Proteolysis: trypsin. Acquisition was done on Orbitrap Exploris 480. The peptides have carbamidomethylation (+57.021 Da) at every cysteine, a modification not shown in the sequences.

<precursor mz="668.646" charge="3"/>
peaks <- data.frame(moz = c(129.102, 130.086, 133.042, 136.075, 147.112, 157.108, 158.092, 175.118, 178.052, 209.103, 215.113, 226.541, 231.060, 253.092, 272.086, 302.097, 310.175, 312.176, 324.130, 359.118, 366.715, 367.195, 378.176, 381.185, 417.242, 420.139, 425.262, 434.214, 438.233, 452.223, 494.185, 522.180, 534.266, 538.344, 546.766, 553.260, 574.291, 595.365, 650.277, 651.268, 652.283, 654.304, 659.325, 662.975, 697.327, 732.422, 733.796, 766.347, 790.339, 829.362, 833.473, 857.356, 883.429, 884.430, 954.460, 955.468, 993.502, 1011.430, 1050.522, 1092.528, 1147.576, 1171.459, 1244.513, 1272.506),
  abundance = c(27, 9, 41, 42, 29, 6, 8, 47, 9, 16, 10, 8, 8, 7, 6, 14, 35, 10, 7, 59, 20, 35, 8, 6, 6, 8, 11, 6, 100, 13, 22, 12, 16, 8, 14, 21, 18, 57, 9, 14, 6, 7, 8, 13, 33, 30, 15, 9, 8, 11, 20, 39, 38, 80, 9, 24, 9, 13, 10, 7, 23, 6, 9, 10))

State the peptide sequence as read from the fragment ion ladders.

For precursor m/z 668.646 and charge 3+: neutral mass 2002.916 Da.

y series | from C-terminus | start H2O + H+ (19.018):
y1 175.118: +156.100 = R
y2 312.176: +137.058 = H
y3 425.262: +113.086 = L/I
y4 538.344: +113.082 = L/I
y5 595.365: +57.021 = G
y6 732.422: +137.057 = H
y7 833.473: +101.051 = T
y8 993.502: +160.029 = C(+57.02)
y9 1050.522: +57.020 = G
y10 1147.576: +97.054 = P
Remaining mass between the last y ion and MH+: 856.35 = an unread stretch

The b series goes from the N-terminus, and its starting value is a proton (1.007):
b ion 534.266: +533.259 = an unread stretch
b ion 697.327: +163.061 = Y
b ion 857.356: +160.029 = C(+57.02)
b ion 1011.430: +154.074 = perhaps G + P (order unknown)
b ion 1171.459: +160.029 = C(+57.02)
b ion 1272.506: +101.047 = T

Together the steps give <533.259>YCPGCTHGLLHR, with each open stretch written as its mass. L is written for L/I.

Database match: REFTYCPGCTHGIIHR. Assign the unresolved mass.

- REFT: calculated 533.260, observed 533.259
Whole peptide: calculated 2002.925 Da, measured 2002.916.

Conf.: 0.99
Fragment assignments: 133.042: imm C(cam), 136.075: imm Y, 157.108: y1-H2O, 158.092: y1-NH3, 175.118: y1, 312.176: y2, 366.715: y6++, 417.242: y7++, 425.262: y3, 534.266: b4, 538.344: y4, 574.291: y10++, 595.365: y5, 654.304: y11++, 662.975: precursor-NH3+++, 697.327: b5, 732.422: y6, 733.796: b12++, 790.339: b13++, 829.362: a6, 833.473: y7, 857.356: b6, 993.502: y8, 1011.430: b8, 1050.522: y9, 1147.576: y10, 1171.459: b9, 1244.513: a10, 1272.506: b10